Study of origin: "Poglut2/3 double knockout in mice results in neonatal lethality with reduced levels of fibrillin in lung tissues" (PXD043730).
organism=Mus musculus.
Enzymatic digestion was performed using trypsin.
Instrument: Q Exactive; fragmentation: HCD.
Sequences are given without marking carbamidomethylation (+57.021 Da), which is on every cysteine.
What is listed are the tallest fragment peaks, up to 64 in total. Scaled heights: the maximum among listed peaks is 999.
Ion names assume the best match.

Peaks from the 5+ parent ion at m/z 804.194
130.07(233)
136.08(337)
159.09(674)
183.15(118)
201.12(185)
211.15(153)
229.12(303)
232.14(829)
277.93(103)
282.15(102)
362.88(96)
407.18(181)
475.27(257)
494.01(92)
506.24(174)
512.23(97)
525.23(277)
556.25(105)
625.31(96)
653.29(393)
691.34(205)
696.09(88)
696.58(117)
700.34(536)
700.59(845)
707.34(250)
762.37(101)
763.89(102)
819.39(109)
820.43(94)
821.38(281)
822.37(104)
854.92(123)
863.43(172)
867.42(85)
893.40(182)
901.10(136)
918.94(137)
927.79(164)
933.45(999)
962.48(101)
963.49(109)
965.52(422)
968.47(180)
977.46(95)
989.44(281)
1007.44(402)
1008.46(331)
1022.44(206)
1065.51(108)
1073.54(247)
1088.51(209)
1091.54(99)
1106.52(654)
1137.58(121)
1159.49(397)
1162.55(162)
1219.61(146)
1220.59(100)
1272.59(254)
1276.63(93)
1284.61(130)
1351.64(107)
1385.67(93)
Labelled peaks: 232.14 -> y2, 475.27 -> y4, 159.09 -> y4 3+, 691.34 -> y6, 893.40 -> y8, 1022.44 -> y9, 1159.49 -> y10, 1272.59 -> y11, 1385.67 -> y12, 918.94 -> y16 2+, 968.47 -> y17 2+, 1073.54 -> y19 2+, 1137.58 -> y20 2+, 901.10 -> y24 3+, 933.45 -> y25 3+, 229.12 -> b2, 821.38 -> b8, 1007.44 -> b9, 1106.52 -> b10, 1219.61 -> b11, 989.44 -> b9-H2O, 1088.51 -> b10-H2O, 201.12 -> a2, 183.15 -> internal LP-CO, 211.15 -> internal LP, 282.15 -> internal PPS, 407.18 -> internal GYW, 506.24 -> internal VGYW, 525.23 -> internal PPSQD, 653.29 -> internal PPSQDQ, 136.08 -> imm. Y
Candidate: LDGSEVGYWVLPPSQDQPLVEANHLLHESDTDKDGR
Match confidence: very high, 99%
Mods: none; Molecular formula: C175H266N48O61; Theoretical neutral mass: 4015.9188 Da; Cleavages seen: 18 of 35; Source protein: Reticulocalbin-3 (Rcn3, Q8BH97); Position in protein: 261-296; Precursor neutral mass: 4015.934 Da; Order taken from the database: L1-D2, G3-Y8, P13-D16, P18-L19, E21-H24, S29-D30, T31-D32, K33-D34, G35-R36